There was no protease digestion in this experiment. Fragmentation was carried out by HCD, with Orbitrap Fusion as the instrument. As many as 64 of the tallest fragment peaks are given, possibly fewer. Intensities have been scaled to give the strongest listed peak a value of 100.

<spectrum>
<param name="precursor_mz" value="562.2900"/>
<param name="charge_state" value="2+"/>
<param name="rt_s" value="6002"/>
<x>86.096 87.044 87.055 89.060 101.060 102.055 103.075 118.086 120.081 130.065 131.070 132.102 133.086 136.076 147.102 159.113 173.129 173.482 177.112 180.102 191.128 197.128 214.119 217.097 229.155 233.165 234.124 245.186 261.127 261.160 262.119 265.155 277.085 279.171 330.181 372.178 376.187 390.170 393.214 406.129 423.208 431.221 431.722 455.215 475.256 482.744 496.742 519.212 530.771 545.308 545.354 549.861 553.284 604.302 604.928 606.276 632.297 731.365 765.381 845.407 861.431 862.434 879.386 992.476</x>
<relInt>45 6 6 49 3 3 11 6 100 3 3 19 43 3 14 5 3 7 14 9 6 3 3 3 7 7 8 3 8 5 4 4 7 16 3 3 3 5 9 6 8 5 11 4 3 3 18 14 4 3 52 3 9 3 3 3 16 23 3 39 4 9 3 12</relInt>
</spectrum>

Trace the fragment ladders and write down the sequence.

Precursor neutral mass is 1122.565 Da (m/z 562.2900, charge state 2+).

y series | from C-terminus | start H2O + H+ (19.018):
y1 132.102: +113.084 = L/I
y2 279.171: +147.069 = F
y3 393.214: +114.043 = N
Delta mass, final y ion to intact peptide (MH+): 730.36 = a gap, left open

b ions in order from the N-terminus, measured from a proton (1.007):
b2 261.127: +260.120 = a gap that could be L/I + M(+15.99), or P + Y
b3 390.170: +129.043 = E
b4 519.212: +129.042 = E
b5 632.297: +113.085 = L/I
b6 731.365: +99.068 = V
b7 845.407: +114.042 = N
b8 992.476: +147.069 = F
Last b ion to whole peptide (MH+, less water): 113.09 = L/I

The steps fix <gap 260.120>EELVNFL, where a mass stands for residues that they leave open. Read L as L or I.

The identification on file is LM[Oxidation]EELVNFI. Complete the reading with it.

The gap of 260.120 is LM[Oxidation], calculated 260.119.
Total: 1122.563 Da calculated, 1122.565 Da from the precursor.

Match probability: 99%
Matched peaks:
132.102: y1
279.171: y2
393.214: y3
261.127: b2
390.170: b3
519.212: b4
632.297: b5
731.365: b6
845.407: b7
992.476: b8
261.160: y2-H2O
376.187: y3-NH3
475.256: y4-NH3
197.128: b2-CH4SO
455.215: b4-CH4SO
604.302: a5
553.284: parent-H2O 2+
214.119: int VN
234.124: int NF-CO
262.119: int NF
277.085: int M[Oxidation]E
372.178: int EEL
406.129: int M[Oxidation]EE
86.096: immonium L/I
87.055: immonium N
102.055: immonium E
120.081: immonium F